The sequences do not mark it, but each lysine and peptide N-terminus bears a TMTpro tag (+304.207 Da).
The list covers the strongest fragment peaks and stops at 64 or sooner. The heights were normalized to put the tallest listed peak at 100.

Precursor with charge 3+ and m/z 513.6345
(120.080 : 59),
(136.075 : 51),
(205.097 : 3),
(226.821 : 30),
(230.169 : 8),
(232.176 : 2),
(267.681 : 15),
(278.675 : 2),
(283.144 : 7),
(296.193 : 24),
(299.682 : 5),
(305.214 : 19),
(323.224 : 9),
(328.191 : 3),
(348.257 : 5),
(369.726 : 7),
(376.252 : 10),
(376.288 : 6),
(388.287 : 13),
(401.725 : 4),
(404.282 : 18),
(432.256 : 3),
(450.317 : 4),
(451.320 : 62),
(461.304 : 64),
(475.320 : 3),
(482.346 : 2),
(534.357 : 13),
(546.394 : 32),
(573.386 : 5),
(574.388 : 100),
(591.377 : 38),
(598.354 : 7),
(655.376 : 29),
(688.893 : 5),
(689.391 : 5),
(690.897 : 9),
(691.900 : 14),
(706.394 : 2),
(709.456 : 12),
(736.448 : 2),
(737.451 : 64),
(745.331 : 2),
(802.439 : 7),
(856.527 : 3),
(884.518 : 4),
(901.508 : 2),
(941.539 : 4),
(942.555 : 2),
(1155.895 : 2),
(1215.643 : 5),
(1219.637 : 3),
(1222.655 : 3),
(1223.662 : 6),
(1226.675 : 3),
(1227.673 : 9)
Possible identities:
- VGIYFGM[+15.9949]K - 0.99
Explained intensity: 79%
Bond coverage: 7 of 7
Measured neutral mass: 1537.882 Da
Order not shown by the fragments: none
Marked peaks: 120.08 imm F | 136.08 imm Y | 205.10 int. FG | 267.68 y2-CH4SO++ | 296.19 y3-CH4SO++ | 299.68 y2++ | 305.21 tag ion | 328.19 y3++ | 369.73 y4-CH4SO++ | 376.29 a1 | 401.73 y4++ | 404.28 b1 | 451.32 y1 | 461.30 b2 | 534.36 y2-CH4SO | 546.39 a3 | 574.39 b3 | 591.38 y3-CH4SO | 598.35 y2 | 655.38 y3 | 709.46 a4 | 737.45 b4 | 802.44 y4 | 856.53 a5 | 884.52 b5 | 901.51 y5-CH4SO | 941.54 b6

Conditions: The protease used was trypsin. Note that the instrument was Orbitrap Fusion Lumos.